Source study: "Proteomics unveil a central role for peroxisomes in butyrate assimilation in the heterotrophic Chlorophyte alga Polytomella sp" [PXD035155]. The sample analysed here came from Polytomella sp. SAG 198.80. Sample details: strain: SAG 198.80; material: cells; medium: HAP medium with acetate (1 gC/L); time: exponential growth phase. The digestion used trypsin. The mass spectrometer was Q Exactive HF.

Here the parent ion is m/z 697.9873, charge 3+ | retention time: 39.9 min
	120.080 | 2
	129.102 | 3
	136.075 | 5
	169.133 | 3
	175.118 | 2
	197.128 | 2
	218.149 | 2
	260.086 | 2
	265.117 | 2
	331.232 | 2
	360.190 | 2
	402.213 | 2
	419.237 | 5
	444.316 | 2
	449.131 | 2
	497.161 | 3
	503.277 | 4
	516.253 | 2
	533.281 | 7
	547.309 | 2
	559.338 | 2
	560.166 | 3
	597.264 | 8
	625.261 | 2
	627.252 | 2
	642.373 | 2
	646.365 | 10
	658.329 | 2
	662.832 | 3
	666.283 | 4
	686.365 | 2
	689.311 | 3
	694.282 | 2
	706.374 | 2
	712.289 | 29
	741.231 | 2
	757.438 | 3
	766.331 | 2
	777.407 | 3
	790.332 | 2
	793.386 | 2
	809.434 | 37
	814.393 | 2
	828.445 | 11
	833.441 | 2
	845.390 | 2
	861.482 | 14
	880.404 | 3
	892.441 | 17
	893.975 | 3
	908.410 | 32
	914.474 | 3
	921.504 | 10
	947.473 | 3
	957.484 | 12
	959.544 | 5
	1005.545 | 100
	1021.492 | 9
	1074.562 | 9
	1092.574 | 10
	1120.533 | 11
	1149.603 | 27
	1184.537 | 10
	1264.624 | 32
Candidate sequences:
#1 SKYW[+31.9898]DPVYEDAM[+15.9949]DLIAK, very likely, 85%
#2 something unlisted, long shot, 15%
PTMs: dioxidation on W4 and oxidation on M12
Chemical formula: C94H138N20O32S
Calculated mass: 2090.9507 Da
Precursor error: -5.1 ppm
Matched intensity: 32%
Protein match: Citrate synthase (PPAR00522_LOCUS15355, A0A6U0X887)
Residues whose order the peaks leave open: S1-W4, P6-V7, A16-K17
Fragment assignments:
y1-H2O 129.102
Y immonium 136.075
y2 218.149
y3 331.232
PVY internal 360.190
y4 444.316
DAM[+15.9949]D internal 449.131
YW[+31.9898]D internal 497.161
y5 559.338
b4 597.264
KYW[+31.9898]D internal 625.261
b5-H2O 694.282
y6 706.374
b5 712.289
y7 777.407
y8-CH4SO 828.445
y8 892.441
b7 908.410
y9-CH4SO 957.484
y9 1021.492
y10 1184.537